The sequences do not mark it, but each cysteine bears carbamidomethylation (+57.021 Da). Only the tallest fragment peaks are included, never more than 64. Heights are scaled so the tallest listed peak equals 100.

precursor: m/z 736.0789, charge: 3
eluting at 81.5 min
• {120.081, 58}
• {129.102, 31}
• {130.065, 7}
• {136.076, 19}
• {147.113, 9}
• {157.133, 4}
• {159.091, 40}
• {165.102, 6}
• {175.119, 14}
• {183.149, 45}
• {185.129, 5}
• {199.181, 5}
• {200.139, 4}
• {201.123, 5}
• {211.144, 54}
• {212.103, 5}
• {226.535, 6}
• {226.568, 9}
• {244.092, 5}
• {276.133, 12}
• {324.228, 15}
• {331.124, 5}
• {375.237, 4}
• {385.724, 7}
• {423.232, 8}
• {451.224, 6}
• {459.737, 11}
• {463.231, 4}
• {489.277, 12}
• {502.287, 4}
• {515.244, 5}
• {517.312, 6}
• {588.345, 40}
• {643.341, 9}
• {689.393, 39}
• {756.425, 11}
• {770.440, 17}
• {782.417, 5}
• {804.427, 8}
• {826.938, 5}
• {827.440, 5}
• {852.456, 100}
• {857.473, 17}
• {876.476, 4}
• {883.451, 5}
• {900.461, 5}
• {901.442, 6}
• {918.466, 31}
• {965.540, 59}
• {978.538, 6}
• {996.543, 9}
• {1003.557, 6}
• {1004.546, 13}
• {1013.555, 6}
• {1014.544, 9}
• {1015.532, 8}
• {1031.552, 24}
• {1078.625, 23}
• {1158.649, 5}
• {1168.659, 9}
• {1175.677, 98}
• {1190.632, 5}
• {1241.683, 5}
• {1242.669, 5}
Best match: FQKLASENIPLIYTVNSLR, probability 0.35; or FQKIASENLPLIYTVNSLR, probability 0.30; or FQKLASENLPLIYTVNSLR, probability 0.30
Fragment matches for the first candidate: 120.08 immonium F; 136.08 immonium Y; 157.13 internal LA-CO; 175.12 y1; 183.15 internal IP-CO; 185.13 internal LA; 201.12 internal TV; 211.14 internal IP; 244.09 internal EN; 276.13 b2; 324.23 internal IPL; 331.12 internal SEN; 375.24 y3; 451.22 b8-NH3^2+; 459.74 b8^2+; 489.28 y4; 517.31 b4; 588.35 b5; 689.39 y6; 804.43 b7; 852.46 y7; 900.46 b8-H2O; 901.44 b8-NH3; 918.47 b8; 965.54 y8; 1003.56 a9; 1031.55 b9; 1078.63 y9; 1158.65 y10-NH3; 1175.68 y10; 1241.68 b11

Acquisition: This one is from Fervidobacterium pennivorans DSM 9078. The sample: strain: DSM 9078; genome: CP003260. Digest: trypsin. Spectra were acquired on Orbitrap Exploris 480.